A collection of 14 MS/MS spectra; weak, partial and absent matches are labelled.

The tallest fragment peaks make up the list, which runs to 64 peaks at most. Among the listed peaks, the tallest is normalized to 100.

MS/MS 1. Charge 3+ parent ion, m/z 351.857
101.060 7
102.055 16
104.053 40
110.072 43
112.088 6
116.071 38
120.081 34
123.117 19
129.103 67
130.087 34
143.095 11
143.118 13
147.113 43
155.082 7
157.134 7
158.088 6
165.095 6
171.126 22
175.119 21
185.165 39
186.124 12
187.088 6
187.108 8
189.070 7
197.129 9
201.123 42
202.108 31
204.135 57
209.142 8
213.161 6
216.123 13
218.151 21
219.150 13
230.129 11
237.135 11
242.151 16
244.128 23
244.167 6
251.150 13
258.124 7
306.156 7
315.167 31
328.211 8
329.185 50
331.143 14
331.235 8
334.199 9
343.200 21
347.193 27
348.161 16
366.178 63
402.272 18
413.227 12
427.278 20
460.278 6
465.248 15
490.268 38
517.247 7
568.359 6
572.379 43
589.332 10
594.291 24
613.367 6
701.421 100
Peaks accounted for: 147.113 [y1 +K], 204.135 [y2 +G], 347.193 [y3 +E[+14.0157]], 460.278 [y4 +I], 413.227 [y7^2 +HVE], 366.178 [b3 +DLH], 465.248 [b4 +V], 594.291 [b5 +E], 129.103 [y1-18], 130.087 [y1-17], 186.124 [y2-18], 187.108 [y2-17], 329.185 [y3-18], 165.095 [y3-18^2], 201.123 [a2], 102.055 [imm. E], 110.072 [imm. H]
Shortlist:
- DLHVEIE[+14.0157]GK: 0.90
Chemical formula: C46H76N12O16
Intensity explained: 39%
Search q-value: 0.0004
Protein match: Vegetative protein 296 (sufC, P80866)

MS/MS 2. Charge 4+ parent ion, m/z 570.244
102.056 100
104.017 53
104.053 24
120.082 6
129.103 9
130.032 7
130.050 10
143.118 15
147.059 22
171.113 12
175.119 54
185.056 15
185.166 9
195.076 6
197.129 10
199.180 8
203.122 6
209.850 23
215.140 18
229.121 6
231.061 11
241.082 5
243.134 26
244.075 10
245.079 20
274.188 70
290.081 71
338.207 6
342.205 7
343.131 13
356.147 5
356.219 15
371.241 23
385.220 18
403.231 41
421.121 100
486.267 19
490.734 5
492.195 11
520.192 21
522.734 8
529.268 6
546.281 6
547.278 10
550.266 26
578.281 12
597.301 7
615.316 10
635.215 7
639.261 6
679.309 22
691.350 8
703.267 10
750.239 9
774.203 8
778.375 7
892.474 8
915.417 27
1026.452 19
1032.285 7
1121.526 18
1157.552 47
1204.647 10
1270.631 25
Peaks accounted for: 175.119 [y1 +R], 274.188 [y2 +V], 403.231 [y3 +E], 550.266 [y4 +M[+15.9949]], 703.267 [y5 +E[+23.9581]], 915.417 [y7 +LV], 522.734 [y8^2 +E], 1157.552 [y9 +L], 1270.631 [y10 +L], 290.081 [b2 +C[+71.0371]D], 421.121 [b3 +M], 520.192 [b4 +V], 635.215 [b5 +D], 750.239 [b6 +D], 385.220 [y3-18], 486.267 [y4-64], 343.131 [y5-18^2], 1026.452 [y8-18], 490.734 [y8-64^2], 147.059 [a1], 492.195 [a4], 215.140 [int(EL-28)], 229.121 [int(EV)], 231.061 [int(DD)], 243.134 [int(EL)], 245.079 [int(DE)], 338.207 [int(ELL-18)], 342.205 [int(ELV)], 356.219 [int(ELL)], 102.056 [imm. E], 104.053 [imm. M]
Shortlist:
- C[+71.0371]DMVDDEELLELVEM[+15.9949]EVR, carrying an aluminium ion in place of three protons (+23.958 Da) at an undetermined site: 0.40

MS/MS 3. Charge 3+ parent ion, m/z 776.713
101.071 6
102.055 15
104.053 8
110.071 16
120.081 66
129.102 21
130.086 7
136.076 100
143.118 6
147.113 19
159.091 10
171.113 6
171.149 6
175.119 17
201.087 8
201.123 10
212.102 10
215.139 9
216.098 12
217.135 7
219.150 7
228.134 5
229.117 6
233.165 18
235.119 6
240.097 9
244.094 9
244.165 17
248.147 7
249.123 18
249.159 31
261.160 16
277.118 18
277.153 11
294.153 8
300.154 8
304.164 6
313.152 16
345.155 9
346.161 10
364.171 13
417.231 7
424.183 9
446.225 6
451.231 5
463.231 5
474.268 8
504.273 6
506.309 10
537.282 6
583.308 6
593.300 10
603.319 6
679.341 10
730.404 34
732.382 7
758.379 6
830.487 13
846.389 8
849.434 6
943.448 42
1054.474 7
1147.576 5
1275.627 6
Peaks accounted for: 175.119 [y1 +R], 304.164 [y2 +E], 474.268 [y4 +GI], 603.319 [y5 +E], 846.389 [y7 +NE], 943.448 [y8 +P], 277.118 [b2 +FE], 424.183 [b3 +F], 463.231 [y8-18^2], 1054.474 [y9-17], 249.123 [a2], 300.154 [int(EGI)], 101.071 [imm. Q], 102.055 [imm. E], 120.081 [imm. F], 136.076 [imm. Y]
Shortlist:
- FEFLQSLYLDQPNEEGIER picked at isotope +1: 0.90
Chemical formula: C105H155N25O35
Intensity explained: 41%
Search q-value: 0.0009
Protein match: Regulatory protein RapC (rapC, P94415)

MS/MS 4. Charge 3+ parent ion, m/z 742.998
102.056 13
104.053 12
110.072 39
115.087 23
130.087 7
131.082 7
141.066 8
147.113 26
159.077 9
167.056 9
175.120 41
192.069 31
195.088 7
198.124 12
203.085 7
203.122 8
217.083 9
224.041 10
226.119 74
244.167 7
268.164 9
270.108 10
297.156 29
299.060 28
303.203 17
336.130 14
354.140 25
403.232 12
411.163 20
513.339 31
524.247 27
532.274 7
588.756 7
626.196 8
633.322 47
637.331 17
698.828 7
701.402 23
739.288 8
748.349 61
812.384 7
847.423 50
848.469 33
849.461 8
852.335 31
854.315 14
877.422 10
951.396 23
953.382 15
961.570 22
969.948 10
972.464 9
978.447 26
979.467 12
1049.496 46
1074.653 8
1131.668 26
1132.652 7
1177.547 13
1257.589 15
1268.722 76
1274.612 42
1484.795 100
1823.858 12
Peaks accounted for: 175.120 [y1 +R], 403.232 [y3 +LD], 532.274 [y4 +E], 633.322 [y5 +T], 748.349 [y6 +D], 847.423 [y7 +V], 1049.496 [y9 +AM], 1177.547 [y10 +Q], 1274.612 [y11 +P], 159.077 [b2 +AS], 626.196 [b6], 739.288 [b7 +I], 854.315 [b8 +D], 953.382 [b9 +V], 1257.589 [y11-17], 141.066 [b2-18], 270.108 [b3-18], 131.082 [a2], 297.156 [int(PQA)], 102.056 [imm. E], 104.053 [imm. M]
Shortlist:
- ASENAEIDVPQAMVDTELDR and an aluminium ion in place of three protons (+23.958 Da), position not fixed by the fragments: 0.90
Protein match: Trigger factor (tig, P80698)

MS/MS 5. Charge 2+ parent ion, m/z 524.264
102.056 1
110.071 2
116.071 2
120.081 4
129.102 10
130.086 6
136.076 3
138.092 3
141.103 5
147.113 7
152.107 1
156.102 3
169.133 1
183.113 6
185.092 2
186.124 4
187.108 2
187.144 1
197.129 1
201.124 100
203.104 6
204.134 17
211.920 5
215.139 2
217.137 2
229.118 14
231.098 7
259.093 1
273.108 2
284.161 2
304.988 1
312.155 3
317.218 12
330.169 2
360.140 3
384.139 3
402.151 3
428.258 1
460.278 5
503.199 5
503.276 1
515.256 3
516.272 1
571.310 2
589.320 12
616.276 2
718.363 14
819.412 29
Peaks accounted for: 147.113 [y1 +K], 204.134 [y2 +G], 317.218 [y3 +L], 460.278 [y4 +E[+14.0157]], 589.320 [y5 +E], 718.363 [y6 +E], 819.412 [y7 +T], 229.118 [b2 +DL], 330.169 [b3 +T], 129.102 [y1-18], 130.086 [y1-17], 186.124 [y2-18], 187.108 [y2-17], 571.310 [y5-18], 312.155 [b3-18], 201.124 [a2], 515.256 [prec-18^2], 187.144 [int(LT-28)], 197.129 [int(LT-18)], 203.104 [int(TE-28)], 215.139 [int(LT)], 231.098 [int(TE)], 259.093 [int(EE)], 273.108 [int(EE[+14.0157])], 360.140 [int(TEE)], 384.139 [int(EEE[+14.0157]-18)], 402.151 [int(EEE[+14.0157])], 503.199 [int(TEEE[+14.0157])], 102.056 [imm. E]
Shortlist:
- DLTEEE[+14.0157]LGK: 0.85
- DLTEE[+14.0157]ELGK: 0.05
Chemical formula: C44H74N10O19
Intensity explained: 85%
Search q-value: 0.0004
Protein match: Small ribosomal subunit protein uS13 (rpsM, P20282)

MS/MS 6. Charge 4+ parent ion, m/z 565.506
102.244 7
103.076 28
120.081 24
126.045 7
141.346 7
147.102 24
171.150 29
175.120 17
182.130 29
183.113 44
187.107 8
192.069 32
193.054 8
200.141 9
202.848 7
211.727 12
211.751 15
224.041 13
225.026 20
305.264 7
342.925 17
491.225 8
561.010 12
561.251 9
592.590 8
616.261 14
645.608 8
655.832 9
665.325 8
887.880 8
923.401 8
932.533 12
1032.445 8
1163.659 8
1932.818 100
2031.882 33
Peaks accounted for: 175.120 [y1 +R], 491.225 [y4 +DSN], 887.880 [y15^2], 923.401 [y16^2 +A], 1932.818 [y17 +S], 2031.882 [y18 +V], 200.141 [a2], 561.010 [prec-18^4], 561.251 [prec-17^4], 120.081 [imm. F]
Shortlist:
- QVVSAATAC[+71.0371]IPFLENDDSNR and a calcium ion in place of two protons (+37.947 Da), position not fixed by the fragments: 0.40

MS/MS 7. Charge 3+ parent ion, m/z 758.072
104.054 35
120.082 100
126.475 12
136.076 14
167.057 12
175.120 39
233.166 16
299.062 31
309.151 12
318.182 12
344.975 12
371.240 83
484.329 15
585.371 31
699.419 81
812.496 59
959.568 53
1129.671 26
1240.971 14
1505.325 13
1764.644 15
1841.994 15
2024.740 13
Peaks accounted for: 175.120 [y1 +R], 371.240 [y3 +PV], 484.329 [y4 +I], 585.371 [y5 +T], 699.419 [y6 +N], 812.496 [y7 +I], 959.568 [y8 +F], 1129.671 [y10 +GL], 318.182 [int(GLF)], 104.054 [imm. M], 120.082 [imm. F]
Shortlist:
- PSEINGIETMAGLFINTIPVR: 0.90
Chemical formula: C101H166N26O31S
Intensity explained: 75%
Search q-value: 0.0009
Protein match: Surfactin synthase subunit 2 (srfAB, Q04747)

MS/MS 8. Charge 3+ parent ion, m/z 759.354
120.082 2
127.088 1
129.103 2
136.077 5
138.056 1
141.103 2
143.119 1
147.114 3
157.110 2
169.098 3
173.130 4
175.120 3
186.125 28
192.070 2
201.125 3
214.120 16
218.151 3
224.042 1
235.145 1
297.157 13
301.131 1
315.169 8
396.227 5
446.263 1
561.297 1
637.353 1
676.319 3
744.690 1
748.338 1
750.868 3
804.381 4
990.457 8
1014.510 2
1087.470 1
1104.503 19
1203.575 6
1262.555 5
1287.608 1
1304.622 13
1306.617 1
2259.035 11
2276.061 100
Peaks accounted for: 175.120 [y1 +R], 748.338 [y7], 1262.555 [y11], 637.353 [b5], 1014.510 [b8 +YVD], 157.110 [y1-18], 2276.061 [prec], 120.082 [imm. F], 136.077 [imm. Y]
Shortlist:
- RYGFIYVDRDNEGN[-17.0265]GTFNR: 0.15
- RYGFIYVDRDNEGNGTFN[-17.0265]R: 0.15

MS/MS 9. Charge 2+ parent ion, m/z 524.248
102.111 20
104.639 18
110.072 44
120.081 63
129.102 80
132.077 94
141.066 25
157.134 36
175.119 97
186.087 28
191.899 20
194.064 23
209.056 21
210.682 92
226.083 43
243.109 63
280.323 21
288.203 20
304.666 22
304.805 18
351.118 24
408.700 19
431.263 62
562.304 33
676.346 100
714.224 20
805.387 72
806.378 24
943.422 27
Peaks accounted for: 175.119 [y1 +R], 288.203 [y2 +I], 431.263 [y3 +E[+14.0157]], 562.304 [y4 +M], 676.346 [y5 +N], 805.387 [y6 +E], 243.109 [b2 +NQ], 226.083 [b2-17]
Shortlist:
- NQENME[+14.0157]IR: 0.90
Chemical formula: C41H70N14O16S
Intensity explained: 40%
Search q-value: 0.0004
Protein match: Putative aminopeptidase YhfE (yhfE, O07603)

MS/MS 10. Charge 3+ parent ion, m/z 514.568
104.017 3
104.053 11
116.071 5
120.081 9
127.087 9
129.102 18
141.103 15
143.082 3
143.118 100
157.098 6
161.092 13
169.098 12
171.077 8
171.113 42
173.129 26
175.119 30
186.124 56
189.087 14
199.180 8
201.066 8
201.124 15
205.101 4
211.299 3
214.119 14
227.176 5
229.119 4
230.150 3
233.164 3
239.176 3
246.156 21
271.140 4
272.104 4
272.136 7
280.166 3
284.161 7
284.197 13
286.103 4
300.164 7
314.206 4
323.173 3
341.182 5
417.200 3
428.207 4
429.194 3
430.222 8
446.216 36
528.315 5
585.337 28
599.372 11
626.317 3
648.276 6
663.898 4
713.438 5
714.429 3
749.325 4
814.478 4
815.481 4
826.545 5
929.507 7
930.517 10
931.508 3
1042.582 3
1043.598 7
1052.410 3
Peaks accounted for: none
Shortlist: no reliable match

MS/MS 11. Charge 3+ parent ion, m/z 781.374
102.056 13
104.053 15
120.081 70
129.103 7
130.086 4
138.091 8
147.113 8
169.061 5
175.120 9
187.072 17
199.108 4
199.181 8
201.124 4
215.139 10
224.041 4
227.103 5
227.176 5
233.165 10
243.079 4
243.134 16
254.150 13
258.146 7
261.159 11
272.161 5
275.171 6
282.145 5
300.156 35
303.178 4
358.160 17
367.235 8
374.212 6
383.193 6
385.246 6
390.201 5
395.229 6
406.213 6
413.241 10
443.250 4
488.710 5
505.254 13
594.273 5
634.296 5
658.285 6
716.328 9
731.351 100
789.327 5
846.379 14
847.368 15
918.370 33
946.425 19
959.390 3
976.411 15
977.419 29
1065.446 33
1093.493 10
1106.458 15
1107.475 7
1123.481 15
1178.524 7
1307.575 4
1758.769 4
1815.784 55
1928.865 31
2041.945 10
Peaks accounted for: 147.113 [y1 +K], 275.171 [y2 +Q], 138.091 [y2^2], 406.213 [y3 +M], 594.273 [y5 +GM], 1758.769 [y15], 1815.784 [y16 +G], 1928.865 [y17 +I], 2041.945 [y18 +L], 187.072 [b2 +EG], 300.156 [b3 +L], 413.241 [b4 +L], 129.103 [y1-18], 130.086 [y1-17], 258.146 [y2-17], 169.061 [b2-18], 282.145 [b3-18], 395.229 [b4-18], 102.056 [a1], 272.161 [a3], 385.246 [a4], 104.053 [imm. M], 120.081 [imm. F]
Shortlist:
- EGLLIGSAC[+71.0371]DRGEVFEGMMQK picked at isotope +1: 0.90
Protein match: DNA polymerase III PolC-type (polC, P13267)

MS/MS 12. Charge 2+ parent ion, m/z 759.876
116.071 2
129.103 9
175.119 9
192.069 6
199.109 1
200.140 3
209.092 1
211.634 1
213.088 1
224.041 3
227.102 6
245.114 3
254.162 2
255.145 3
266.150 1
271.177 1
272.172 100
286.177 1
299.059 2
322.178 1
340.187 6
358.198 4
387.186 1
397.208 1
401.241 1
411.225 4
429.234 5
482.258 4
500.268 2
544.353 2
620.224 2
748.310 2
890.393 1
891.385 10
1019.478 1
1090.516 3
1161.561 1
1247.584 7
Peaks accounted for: 175.119 [y1 +R], 272.172 [y2 +P], 891.385 [y7], 1019.478 [y8 +K], 1090.516 [y9 +A], 1161.561 [y10 +A], 245.114 [b2 +E[+14.0157]T], 358.198 [b3 +L], 429.234 [b4 +A], 500.268 [b5 +A], 1247.584 [b11], 254.162 [y2-18], 255.145 [y2-17], 227.102 [b2-18], 340.187 [b3-18], 411.225 [b4-18], 482.258 [b5-18], 116.071 [a1], 401.241 [a4], 200.140 [int(AK)], 213.088 [int(PD)], 271.177 [int(AAK)], 286.177 [int(TLA)], 620.224 [int(PDEYD)]
Shortlist:
- E[+14.0157]TLAAKPDEYDPR: 0.90
Chemical formula: C66H103N17O24
Intensity explained: 84%
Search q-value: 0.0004
Protein match: Probable fructose-bisphosphate aldolase (fbaA, P13243)

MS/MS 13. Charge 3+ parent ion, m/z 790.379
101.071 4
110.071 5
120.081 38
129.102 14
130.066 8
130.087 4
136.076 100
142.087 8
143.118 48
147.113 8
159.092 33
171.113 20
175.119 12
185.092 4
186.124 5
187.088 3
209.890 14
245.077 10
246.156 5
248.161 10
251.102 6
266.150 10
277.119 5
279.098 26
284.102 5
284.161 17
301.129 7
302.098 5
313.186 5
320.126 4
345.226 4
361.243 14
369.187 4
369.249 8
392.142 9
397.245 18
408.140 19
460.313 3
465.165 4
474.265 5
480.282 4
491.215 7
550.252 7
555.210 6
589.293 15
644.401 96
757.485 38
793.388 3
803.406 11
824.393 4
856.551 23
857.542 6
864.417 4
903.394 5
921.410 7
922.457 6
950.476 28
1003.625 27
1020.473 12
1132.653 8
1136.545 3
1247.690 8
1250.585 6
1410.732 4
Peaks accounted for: 175.119 [y1 +R], 246.156 [y2 +A], 345.226 [y3 +V], 474.265 [y4 +E], 589.293 [y5 +D], 921.410 [y7 +NW[+31.9898]], 1020.473 [y8 +V], 369.187 [b3 +RPD], 803.406 [b7], 950.476 [b8 +F], 1136.545 [b9 +W], 1250.585 [b10 +N], 903.394 [y7-18], 313.186 [int(NVV)], 120.081 [imm. F], 136.076 [imm. Y], 159.092 [imm. W]
Shortlist:
- RPDYISAFWNVVNW[+31.9898]DEVAR: 0.90
Chemical formula: C108H153N29O32
Intensity explained: 34%
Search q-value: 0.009
Protein match: Superoxide dismutase [Mn] (sodA, P54375)

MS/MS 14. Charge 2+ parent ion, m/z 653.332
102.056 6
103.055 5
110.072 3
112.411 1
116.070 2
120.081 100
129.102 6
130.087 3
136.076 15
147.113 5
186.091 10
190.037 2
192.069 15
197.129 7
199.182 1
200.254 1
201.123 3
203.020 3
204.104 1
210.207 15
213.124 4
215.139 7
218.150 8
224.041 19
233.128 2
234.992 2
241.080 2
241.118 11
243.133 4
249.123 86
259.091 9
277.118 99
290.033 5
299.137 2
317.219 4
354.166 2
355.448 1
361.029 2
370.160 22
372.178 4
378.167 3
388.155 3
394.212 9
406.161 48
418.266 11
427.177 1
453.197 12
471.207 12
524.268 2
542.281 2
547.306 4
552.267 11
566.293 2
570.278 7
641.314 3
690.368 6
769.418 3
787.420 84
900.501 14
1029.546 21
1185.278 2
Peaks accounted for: 147.113 [y1 +K], 218.150 [y2 +A], 317.219 [y3 +V], 418.266 [y4 +T], 547.306 [y5 +E], 690.368 [y6 +E[+14.0157]], 787.420 [y7 +P], 394.212 [y7^2], 900.501 [y8 +L], 1029.546 [y9 +E], 277.118 [b2 +FE], 406.161 [b3 +E], 129.102 [y1-18], 130.087 [y1-17], 201.123 [y2-17], 249.123 [a2], 378.167 [a3], 213.124 [int(PE[+14.0157]-28)], 215.139 [int(EL-28)], 241.080 [int(EE-18)], 241.118 [int(PE[+14.0157])], 243.133 [int(EL)], 259.091 [int(EE)], 354.166 [int(EEL-18)], 370.160 [int(PE[+14.0157]E)], 372.178 [int(EEL)], 471.207 [int(PE[+14.0157]ET)], 570.278 [int(PE[+14.0157]ETV)], 641.314 [int(PE[+14.0157]ETVA)], 102.056 [imm. E], 120.081 [imm. F]
Shortlist:
- FEELPE[+14.0157]ETVAK: 0.80
- FEELPEE[+14.0157]TVAK: 0.10
Protein match: Iron-sulfur cluster carrier protein (salA, P50863)

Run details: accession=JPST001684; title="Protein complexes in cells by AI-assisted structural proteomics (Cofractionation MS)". Sampled organism(s): Bacillus subtilis subsp. subtilis str. 168. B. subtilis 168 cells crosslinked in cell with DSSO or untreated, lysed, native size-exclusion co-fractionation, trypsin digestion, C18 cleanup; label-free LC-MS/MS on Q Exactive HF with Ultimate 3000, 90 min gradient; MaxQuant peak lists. The protease used was trypsin.